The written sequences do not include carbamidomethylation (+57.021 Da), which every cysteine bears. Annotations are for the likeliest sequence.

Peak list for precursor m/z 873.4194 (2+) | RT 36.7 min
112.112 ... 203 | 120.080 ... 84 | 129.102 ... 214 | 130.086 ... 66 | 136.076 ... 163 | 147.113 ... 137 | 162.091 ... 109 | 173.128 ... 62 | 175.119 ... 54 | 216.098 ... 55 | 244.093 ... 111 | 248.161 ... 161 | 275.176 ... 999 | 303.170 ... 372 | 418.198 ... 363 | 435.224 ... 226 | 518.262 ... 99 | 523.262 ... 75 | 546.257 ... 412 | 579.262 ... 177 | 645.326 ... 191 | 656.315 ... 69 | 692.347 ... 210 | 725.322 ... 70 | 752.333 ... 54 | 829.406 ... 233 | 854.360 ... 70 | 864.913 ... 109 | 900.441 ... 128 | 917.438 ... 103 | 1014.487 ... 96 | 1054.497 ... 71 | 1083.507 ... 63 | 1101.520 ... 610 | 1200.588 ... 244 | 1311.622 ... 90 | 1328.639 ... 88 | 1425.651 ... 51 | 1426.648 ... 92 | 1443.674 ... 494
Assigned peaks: 147.113 is y1 | 248.161 is y2 | 579.262 is y5 | 692.347 is y6 | 829.406 is y7 | 900.441 is y8 | 1014.487 is y9 | 1101.520 is y10 | 1200.588 is y11 | 1328.639 is y12 | 1443.674 is y13 | 303.170 is b2 | 418.198 is b3 | 546.257 is b4 | 645.326 is b5 | 917.438 is b8 | 1054.497 is b9 | 129.102 is y1-H2O | 130.086 is y1-NH3 | 1083.507 is y10-H2O | 1311.622 is y12-NH3 | 656.315 is y12-NH3 2+ | 1425.651 is y13-H2O | 1426.648 is y13-NH3 | 162.091 is a1 | 275.176 is a2 | 518.262 is a4 | 864.913 is prec-NH3 2+ | 216.098 is DQ-CO internal | 244.093 is DQ internal | 136.076 is immonium Y
Candidate peptides:
#1 (+26.02)-YLDQVSNAHLSDETK | 85%
Calculated monoisotopic mass: 1744.8268 Da
Precursor mass error: -1.5 ppm
Cleavages seen: 11 of 14

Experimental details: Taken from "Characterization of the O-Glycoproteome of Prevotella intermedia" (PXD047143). The sample comes from Prevotella intermedia ATCC 25611 = DSM 20706. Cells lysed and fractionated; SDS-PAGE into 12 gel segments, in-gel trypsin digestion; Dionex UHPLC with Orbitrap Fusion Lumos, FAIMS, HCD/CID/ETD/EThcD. The sample: strain: ATCC 25611. Enzyme used for proteolysis: trypsin. Source instrument: Orbitrap Fusion Lumos.